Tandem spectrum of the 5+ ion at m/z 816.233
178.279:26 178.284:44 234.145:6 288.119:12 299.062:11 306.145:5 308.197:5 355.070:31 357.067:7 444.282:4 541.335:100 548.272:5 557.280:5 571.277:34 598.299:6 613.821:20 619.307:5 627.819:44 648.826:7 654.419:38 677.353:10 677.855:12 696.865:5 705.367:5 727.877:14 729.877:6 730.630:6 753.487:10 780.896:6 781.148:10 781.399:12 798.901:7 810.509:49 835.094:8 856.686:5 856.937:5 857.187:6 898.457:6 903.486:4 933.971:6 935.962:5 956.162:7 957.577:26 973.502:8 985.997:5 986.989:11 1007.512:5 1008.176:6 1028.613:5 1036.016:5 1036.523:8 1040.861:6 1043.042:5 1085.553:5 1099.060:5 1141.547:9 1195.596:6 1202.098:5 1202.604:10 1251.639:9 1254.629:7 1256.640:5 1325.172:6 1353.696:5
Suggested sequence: AAYPIHM[Oxidation]INNIVTPSMAGHPSAIVFLTADAFGVLPPISK [90%]
Modified residues: oxidation on M7
Molecular formula: C188H294N46O51S2
Explained intensity: 56%
Order not fixed by the main ion series: A1-Y3, P4-N10, P14-I23, L26-D29, P36-I37, S38-K39
Identified fragments: 234.145 [y2 +SK], 444.282 [y4 +PI], 541.335 [y5 +P], 654.419 [y6 +L], 753.487 [y7 +V], 810.509 [y8 +G], 957.577 [y9 +F], 1028.613 [y10 +A], 306.145 [b3 +AAY], 1141.547 [b10], 571.277 [b10++], 1254.629 [b11 +I], 627.819 [b11++], 1353.696 [b12 +V], 677.353 [b12++], 727.877 [b13++ +T], 1202.098 [b23++], 1251.639 [b24++ +V], 1325.172 [b25++ +F], 1040.861 [b30+++], 619.307 [b11-NH3++], 288.119 [internal TAD], 308.197 [internal LPP], 677.855 [b12++ iso1], 1202.604 [b23++ iso1]

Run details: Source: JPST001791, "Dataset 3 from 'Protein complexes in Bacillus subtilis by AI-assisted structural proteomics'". Sample species: Bacillus subtilis subsp. subtilis str. 168. Experimental condition: strain: 168; material: cells, soluble proteome; treatment: in-cell crosslinking with DSSO; extract: crosslinked peptides enriched by cation exchange and size exclusion chromatography. Proteins were proteolysed with trypsin. Recorded on Orbitrap Fusion Lumos.